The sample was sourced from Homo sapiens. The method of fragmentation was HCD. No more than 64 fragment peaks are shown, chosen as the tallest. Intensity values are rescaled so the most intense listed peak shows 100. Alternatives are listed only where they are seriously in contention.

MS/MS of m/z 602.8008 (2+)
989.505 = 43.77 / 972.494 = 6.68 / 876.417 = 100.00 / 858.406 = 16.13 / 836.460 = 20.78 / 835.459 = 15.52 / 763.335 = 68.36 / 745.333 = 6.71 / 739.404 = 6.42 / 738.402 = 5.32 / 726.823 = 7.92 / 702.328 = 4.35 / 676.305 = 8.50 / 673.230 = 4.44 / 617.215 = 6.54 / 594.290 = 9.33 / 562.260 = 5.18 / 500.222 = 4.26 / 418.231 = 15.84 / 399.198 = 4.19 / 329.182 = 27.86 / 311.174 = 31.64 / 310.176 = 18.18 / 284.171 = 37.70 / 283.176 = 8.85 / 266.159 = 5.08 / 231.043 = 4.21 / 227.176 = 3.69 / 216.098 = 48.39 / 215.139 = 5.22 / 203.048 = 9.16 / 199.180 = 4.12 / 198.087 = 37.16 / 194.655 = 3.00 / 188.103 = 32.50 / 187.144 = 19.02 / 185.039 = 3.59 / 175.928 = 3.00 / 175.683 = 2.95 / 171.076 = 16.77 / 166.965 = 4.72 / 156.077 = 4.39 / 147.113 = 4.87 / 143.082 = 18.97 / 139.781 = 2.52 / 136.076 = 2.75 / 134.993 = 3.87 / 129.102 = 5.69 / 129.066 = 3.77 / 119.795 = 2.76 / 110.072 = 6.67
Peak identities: 147.113 (y1 +K), 284.171 (y2 +H), 399.198 (y3 +D), 562.260 (y4 +Y), 676.305 (y5 +N), 763.335 (y6 +S), 876.417 (y7 +L), 989.505 (y8 +I), 216.098 (b2 +NT), 329.182 (b3 +I), 129.102 (y1-H2O), 266.159 (y2-H2O), 858.406 (y7-H2O), 198.087 (b2-H2O), 311.174 (b3-H2O), 188.103 (a2), 594.290 (precursor-NH3++), 187.144 (internal-TI-CO), 199.180 (internal-IL-CO), 215.139 (internal-TI), 227.176 (internal-IL), 110.072 (imm. H), 136.076 (imm. Y)
Peptide call: NTILSNYDHK
Probability: 0.99
Next best: none in contention
Modifications: none; Chemical formula: C52H81N15O18; Error: -1.1 ppm; Share of listed intensity explained: 71%; Taxon: Homo sapiens